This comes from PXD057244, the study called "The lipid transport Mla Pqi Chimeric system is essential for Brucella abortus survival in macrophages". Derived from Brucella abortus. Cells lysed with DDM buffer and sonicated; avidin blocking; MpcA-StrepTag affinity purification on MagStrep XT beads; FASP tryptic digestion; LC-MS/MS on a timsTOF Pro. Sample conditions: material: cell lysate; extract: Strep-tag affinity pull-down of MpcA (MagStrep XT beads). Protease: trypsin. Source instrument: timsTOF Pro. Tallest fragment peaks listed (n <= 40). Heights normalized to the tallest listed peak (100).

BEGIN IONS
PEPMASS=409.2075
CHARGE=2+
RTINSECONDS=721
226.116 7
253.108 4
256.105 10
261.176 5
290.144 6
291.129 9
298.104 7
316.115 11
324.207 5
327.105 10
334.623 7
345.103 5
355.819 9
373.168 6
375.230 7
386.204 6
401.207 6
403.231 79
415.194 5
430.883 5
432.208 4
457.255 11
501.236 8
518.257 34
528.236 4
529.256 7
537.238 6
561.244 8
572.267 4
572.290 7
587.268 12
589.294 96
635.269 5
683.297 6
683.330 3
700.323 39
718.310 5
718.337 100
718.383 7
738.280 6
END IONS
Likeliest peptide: VEADIDR - confident
Elemental formula: C33H56N10O14; Mass error: +3.3 ppm; Backbone bonds with an ion: 5 of 6; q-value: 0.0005; Species: Brucella abortus
Marked peaks: y2 290.144, y3 403.231, y4 518.257, y5 589.294, y6 718.337, y3-NH3 386.204, y4-NH3 501.236, y5-NH3 572.267, y6-H2O 700.323, internal-EAD-H2O 298.104, internal-EAD 316.115